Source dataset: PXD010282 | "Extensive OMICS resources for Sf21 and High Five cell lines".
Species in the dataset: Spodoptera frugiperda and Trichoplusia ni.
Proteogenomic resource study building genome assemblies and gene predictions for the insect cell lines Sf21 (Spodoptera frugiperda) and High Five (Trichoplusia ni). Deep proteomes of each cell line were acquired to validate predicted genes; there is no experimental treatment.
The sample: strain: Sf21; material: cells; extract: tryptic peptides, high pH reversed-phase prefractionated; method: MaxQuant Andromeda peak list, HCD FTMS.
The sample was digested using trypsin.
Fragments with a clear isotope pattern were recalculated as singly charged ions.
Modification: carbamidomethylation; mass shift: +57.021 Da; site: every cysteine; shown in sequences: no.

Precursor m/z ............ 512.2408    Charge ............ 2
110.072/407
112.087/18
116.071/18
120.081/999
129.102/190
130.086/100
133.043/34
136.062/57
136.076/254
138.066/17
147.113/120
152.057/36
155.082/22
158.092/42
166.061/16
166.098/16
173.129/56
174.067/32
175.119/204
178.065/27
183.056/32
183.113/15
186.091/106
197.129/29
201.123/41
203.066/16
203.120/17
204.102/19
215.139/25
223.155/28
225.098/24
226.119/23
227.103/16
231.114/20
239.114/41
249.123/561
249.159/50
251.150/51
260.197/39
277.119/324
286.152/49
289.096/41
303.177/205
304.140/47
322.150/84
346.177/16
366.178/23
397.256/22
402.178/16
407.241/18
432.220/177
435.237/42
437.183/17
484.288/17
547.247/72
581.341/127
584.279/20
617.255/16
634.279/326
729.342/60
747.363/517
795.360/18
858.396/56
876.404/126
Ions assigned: {"175.119": "y1 +R", "303.177": "y2 +Q", "432.220": "y3 +E", "547.247": "y4 +D", "634.279": "y5 +S", "747.363": "y6 +L", "876.404": "y7 +E", "277.119": "b2 +FE", "158.092": "y1-17", "286.152": "y2-17", "617.255": "y5-17", "858.396": "y7-18", "249.123": "a2", "173.129": "internal LS-28", "183.113": "internal LS-18", "201.123": "internal LS", "203.066": "internal SD", "112.087": "immonium R-17", "120.081": "immonium F"}
Match: FELSDEQR
Conf.: 99%
PTMs: none
Calculated monoisotopic mass: 1022.4669 Da
Share of listed intensity explained: 61%
Backbone bonds with an ion: 7 of 7
Protein match: SFRICE_005006 (LOC118263913, A0A2H1VIK9)
Residues: 27-34
Species: Spodoptera frugiperda